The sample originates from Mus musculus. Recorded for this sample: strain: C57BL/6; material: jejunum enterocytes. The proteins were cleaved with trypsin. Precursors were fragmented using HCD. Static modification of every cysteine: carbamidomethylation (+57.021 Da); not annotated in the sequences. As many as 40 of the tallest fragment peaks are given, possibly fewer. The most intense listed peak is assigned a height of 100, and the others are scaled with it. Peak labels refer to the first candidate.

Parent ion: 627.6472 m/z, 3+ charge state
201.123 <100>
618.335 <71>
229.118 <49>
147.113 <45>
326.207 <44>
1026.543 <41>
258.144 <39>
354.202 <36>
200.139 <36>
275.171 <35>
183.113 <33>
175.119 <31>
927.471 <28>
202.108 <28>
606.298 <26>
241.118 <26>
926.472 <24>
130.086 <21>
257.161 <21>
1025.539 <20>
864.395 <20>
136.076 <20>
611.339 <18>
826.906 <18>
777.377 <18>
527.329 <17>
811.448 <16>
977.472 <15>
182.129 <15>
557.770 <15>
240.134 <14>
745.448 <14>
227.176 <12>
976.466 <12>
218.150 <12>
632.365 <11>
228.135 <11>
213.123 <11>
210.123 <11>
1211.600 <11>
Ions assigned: 130.086: y1-NH3, 147.113: y1, 200.139: y2-H2O, 201.123: a2, 218.150: y2, 229.118: b2, 557.770: y10²⁺, 606.298: y11²⁺, 777.377: y14²⁺, 826.906: y15²⁺, 864.395: y8, 977.472: y9, 1211.600: y11
Likeliest peptide: DLVEVNPHLATSEEEAK
Probability correct: 0.99
Competing matches: none in contention
Mods: none | Elemental formula: C80H129N21O31 | Precursor mass error: +1.8 ppm | Share of listed intensity explained: 37% | Bond coverage: 8 of 16 | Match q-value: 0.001 | Species: Mus musculus | Stretches of unproven order: D1-L2, E4-N6, A10-E15